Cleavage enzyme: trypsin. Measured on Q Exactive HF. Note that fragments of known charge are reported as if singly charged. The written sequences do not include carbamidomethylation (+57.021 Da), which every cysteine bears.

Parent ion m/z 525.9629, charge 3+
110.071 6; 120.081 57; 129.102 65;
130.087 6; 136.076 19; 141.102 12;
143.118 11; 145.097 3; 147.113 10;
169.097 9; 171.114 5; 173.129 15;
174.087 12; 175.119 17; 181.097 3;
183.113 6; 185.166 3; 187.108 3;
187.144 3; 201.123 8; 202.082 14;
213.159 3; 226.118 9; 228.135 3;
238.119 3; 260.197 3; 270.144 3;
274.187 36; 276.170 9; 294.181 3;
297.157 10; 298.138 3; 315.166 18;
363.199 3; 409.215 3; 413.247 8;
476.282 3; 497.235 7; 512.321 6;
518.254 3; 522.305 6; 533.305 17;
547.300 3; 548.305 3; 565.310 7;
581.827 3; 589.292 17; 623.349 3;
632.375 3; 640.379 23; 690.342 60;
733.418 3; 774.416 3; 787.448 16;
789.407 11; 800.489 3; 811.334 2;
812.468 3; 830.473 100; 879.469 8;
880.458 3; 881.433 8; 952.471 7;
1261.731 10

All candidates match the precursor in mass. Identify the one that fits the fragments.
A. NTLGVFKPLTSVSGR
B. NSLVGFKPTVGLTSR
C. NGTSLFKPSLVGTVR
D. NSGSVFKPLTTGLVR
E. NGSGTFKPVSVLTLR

Choice B, NSLVGFKPTVGLTSR. Matched b and y ion counts: 1 for A, 12 for B, 2 for C, 4 for D and 1 for E.

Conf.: 0.90
Fragment annotation:
m/z 120.081: immonium F
m/z 174.087: a2+
m/z 175.119: y1+
m/z 202.082: b2+
m/z 297.157: b3-H2O+
m/z 298.138: b3-NH3+
m/z 315.166: b3+
m/z 363.199: y3+
m/z 476.282: y4+
m/z 522.305: b10++
m/z 533.305: y5+
m/z 581.827: y11++
m/z 632.375: y6+
m/z 733.418: y7+
m/z 812.468: y8-H2O+
m/z 830.473: y8+
m/z 1261.731: y12+